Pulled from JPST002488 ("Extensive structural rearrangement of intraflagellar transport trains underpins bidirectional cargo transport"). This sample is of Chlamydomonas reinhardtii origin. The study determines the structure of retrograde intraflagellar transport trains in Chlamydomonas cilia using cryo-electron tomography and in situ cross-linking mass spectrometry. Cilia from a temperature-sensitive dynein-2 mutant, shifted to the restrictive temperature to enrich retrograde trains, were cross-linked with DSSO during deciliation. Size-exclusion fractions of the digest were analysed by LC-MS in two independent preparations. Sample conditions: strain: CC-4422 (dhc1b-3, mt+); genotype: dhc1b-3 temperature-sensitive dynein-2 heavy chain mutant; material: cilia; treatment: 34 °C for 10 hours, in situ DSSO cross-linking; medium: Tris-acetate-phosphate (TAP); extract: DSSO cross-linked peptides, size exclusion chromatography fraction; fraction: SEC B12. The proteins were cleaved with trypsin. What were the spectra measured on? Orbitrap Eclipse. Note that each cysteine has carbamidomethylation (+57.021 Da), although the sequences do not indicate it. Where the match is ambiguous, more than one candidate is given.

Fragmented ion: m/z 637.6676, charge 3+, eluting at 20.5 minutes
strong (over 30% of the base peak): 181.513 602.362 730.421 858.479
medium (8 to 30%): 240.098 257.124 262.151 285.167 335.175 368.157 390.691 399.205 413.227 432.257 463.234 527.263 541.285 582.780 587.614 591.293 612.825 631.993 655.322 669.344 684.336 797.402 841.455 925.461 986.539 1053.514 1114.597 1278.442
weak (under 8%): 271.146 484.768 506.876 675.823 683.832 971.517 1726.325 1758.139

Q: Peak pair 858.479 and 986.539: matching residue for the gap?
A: For a gap of 128.060, the match is glutamine (Q), with residue mass 128.059.

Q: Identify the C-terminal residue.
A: Arginine, R.

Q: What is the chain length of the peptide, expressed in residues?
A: 16 residues long.

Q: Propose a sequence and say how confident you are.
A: RQQQQQQQQQGLGLSR
Assignment confidence: 99%

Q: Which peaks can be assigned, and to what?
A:
ion	m/z
internal-QQ	257.124
y2	262.151
b4++	271.146
b2	285.167
b5++	335.175
b6-NH3++	390.691
b6++	399.205
b3	413.227
y4	432.257
b7++	463.234
y9-H2O++	484.768
b8++	527.263
b4	541.285
b9-NH3++	582.780
b9++	591.293
y6	602.362
y11-H2O++	612.825
precursor-NH3+++	631.993
b10++	655.322
b5	669.344
b11++	683.832
b11++ isotope	684.336
y7	730.421
b6	797.402
y8-NH3	841.455
y8	858.479
b7	925.461
y9	986.539
b8	1053.514
y10	1114.597

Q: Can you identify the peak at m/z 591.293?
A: The peak at m/z 591.293 is assigned to b9++, which represents the first 9 residues (RQQQQQQQQ), charge 2+.

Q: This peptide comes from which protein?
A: Protein kinase domain-containing protein (CHLRE_10g443400v5, A0A2K3DAN3), residues 1362 to 1377.